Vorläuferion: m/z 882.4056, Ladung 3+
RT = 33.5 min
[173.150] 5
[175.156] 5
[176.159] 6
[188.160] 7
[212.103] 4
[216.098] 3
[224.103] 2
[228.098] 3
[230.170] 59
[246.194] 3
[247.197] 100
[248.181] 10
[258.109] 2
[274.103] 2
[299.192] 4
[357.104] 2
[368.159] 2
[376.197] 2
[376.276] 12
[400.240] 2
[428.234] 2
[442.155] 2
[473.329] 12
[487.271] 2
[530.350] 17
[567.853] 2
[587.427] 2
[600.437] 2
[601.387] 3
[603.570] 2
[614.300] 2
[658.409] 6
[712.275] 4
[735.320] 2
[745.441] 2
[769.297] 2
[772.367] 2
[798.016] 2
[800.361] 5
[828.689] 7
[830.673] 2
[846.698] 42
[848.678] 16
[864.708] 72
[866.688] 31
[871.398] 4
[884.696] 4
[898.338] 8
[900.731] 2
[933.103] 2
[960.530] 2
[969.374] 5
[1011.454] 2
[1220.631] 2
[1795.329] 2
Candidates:
1. (tmt)-S(ph)EGEGEAASADDGSLNTSGAGPK(tmt), probability 99%
Mods: a TMT 6/10/11-plex tag on the N-terminus, phosphorylation on S1 and a TMT 6/10/11-plex tag on K23
Monoisotopic mass: 2644.1907 Da
Mass error: +1.6 ppm
Matched intensity: 29%
Bond coverage: 11 of 22
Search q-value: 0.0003
Protein: BRISC and BRCA1-A complex member 1 (BABAM1, Q9NWV8)
Organism: Homo sapiens
Precursor neutral mass: 2644.195 Da
Order not fixed by the main ion series: S1-E4, A8-L15, N16-T17
Ion assignments:
* 230.17 = whole tag
* 530.35 = y3
* 473.33 = y2
* 376.28 = y1
* 898.34 = b6
* 658.41 = y5
* 800.36 = b6-H3PO4
* 969.37 = b7
* 871.40 = b7-H3PO4
* 712.28 = b4
* 601.39 = y4
* 745.44 = y6
* 960.53 = y8
* 769.30 = b5
* 614.30 = b4-H3PO4
* 428.23 = b2-H3PO4

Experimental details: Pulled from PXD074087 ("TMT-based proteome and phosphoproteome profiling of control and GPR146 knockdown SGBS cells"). The sample is from Homo sapiens. Urea lysis, TCEP/chloroacetamide, Lys-C/trypsin digestion, HLB desalting; TiO2 phosphopeptide enrichment; TMT6plex labelling, pooling, high-pH RP fractionation; nLC1000 with 50 cm EasySpray C18, 70 min gradient, Orbitrap Fusion Lumos DDA positive mode, HCD. The sample: strain: SGBS; material: preadipocyte cells; extract: TiO2-enriched phosphopeptides; multiplexed conditions: control and GPR146 knockdown, 3 replicates each. Digestion: trypsin. Spectra from Orbitrap Fusion Lumos, fragmentation method HCD.